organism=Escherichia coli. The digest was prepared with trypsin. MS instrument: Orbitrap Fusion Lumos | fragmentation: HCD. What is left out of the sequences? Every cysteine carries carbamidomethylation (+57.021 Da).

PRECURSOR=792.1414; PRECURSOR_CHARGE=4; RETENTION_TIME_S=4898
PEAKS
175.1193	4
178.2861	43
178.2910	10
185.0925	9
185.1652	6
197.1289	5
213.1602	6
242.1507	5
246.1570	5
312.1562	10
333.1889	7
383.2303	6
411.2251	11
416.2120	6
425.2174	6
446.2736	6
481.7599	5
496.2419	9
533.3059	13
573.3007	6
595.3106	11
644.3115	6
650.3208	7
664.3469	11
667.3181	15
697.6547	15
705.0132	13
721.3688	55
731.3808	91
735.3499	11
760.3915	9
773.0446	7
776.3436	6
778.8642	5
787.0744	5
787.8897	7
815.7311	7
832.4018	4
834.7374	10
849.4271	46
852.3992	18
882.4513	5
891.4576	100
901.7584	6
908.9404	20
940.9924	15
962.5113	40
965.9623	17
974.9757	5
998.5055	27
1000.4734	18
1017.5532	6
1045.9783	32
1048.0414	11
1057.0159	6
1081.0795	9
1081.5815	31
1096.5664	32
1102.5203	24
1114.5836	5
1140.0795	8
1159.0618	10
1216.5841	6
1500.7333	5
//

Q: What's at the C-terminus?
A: The residue is arginine (R).

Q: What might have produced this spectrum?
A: GEIPPHCDVTHLAEFLNCIIQGMSISAR [confident, 99%]

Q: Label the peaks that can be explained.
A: 175.12 = y1; 246.16 = y2; 333.19 = y3; 446.27 = y4; 533.31 = y5; 664.35 = y6; 721.37 = y7; 849.43 = y8; 425.22 = y8++; 962.51 = y9; 481.76 = y9++; 778.86 = b14++; 852.40 = b15++; 908.94 = b16++; 965.96 = b17++; 644.31 = b17+++; 1045.98 = b18++; 697.65 = b18+++; 1102.52 = b19++; 735.35 = b19+++; 1159.06 = b20++; 773.04 = b20+++; 815.73 = b21+++; 834.74 = b22+++; 832.40 = y8-NH3; 416.21 = y8-H2O++; 787.89 = precursor-NH3++++; 242.15 = int IQ

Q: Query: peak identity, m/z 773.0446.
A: m/z 773.0446 is assigned as b20+++, that is, the first 20 residues (GEIPPHCDVTHLAEFLNCII), charge 3+.